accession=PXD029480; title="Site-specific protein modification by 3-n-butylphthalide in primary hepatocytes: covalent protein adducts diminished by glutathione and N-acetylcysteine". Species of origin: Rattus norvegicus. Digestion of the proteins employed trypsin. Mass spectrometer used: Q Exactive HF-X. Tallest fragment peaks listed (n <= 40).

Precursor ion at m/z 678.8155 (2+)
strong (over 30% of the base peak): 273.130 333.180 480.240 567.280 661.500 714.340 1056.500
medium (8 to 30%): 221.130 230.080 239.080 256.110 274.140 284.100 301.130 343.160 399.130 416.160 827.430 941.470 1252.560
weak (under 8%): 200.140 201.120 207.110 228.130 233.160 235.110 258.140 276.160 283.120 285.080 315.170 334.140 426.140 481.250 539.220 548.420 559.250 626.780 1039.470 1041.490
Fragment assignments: 276.160 [y2] | 333.180 [y3] | 480.240 [y4] | 567.280 [y5] | 714.340 [y6] | 827.430 [y7] | 941.470 [y8] | 1056.500 [y9] | 301.130 [b2] | 416.160 [b3] | 258.140 [y2-H2O] | 315.170 [y3-H2O] | 1039.470 [y9-NH3] | 283.120 [b2-H2O] | 284.100 [b2-NH3] | 399.130 [b3-NH3] | 273.130 [a2] | 235.110 [internal FS] | 334.140 [internal FGE] | 343.160 [internal DNI]
Best candidate: NWDNIFSFGEK, probability 99%
Modified residues: none
Calculated mass: 1355.6146 Da
Error: +1.3 ppm
Bond coverage: 8 of 10
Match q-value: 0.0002
Taxon: Rattus norvegicus